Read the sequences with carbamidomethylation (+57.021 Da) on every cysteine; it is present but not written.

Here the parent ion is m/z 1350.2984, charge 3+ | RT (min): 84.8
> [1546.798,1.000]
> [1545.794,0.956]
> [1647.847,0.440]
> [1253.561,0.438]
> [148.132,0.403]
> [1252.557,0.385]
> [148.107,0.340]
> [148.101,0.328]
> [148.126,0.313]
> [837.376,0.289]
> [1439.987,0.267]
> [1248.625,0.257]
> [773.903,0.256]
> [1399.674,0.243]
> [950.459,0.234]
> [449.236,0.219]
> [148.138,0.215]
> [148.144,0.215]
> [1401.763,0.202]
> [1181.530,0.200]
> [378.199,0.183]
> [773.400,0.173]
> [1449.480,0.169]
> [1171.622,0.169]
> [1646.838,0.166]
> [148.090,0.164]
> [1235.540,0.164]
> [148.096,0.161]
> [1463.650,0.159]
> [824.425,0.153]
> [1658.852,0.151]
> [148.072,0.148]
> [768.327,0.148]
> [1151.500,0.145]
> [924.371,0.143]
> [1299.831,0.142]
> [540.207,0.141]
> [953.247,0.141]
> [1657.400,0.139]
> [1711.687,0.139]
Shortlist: {"YDNFIGGEWVAPADGEYYQNLTPVTGQLLCEVASSGK": "fairly confident, 90%"}
PTMs: only the fixed ones
Chemical formula: C181H266N44O60S
Precursor error: -2.5 ppm
Share of listed intensity explained: 49%
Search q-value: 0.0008
Protein's organism: Escherichia coli
Residues the ladder does not order: Y1-F4, I5-V10, P12-L21, P23-T25, G26-L28, C30-V32, S34-K37
Fragment ions: y4 378.199, y5 449.236, b4 540.207, y15++ 773.400, y15++ iso1 773.903, y8 837.376, y9 950.459, b10 1181.530, b11-NH3 1235.540, y12 1248.625, b11 1252.557, b11 iso1 1253.561, y15 1545.794, y15 iso1 1546.798, y16 1646.838

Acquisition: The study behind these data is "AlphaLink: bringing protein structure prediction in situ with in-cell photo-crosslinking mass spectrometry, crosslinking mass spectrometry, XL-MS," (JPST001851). The sample was sourced from Escherichia coli. Recorded for this sample: run type: fraction series; strain: K12; material: cells; treatment: photo-leucine labelling and in-cell UV crosslinking; dose: 0.75 mM photo-leucine; time: 22 h growth; medium: M9 minimal medium with 0.2% glucose; extract: membrane fraction, crosslinked peptides enriched by SCX and SEC; fraction: SCX20_SEC6. Protein digestion was performed with trypsin. The spectra were recorded on Orbitrap Fusion Lumos.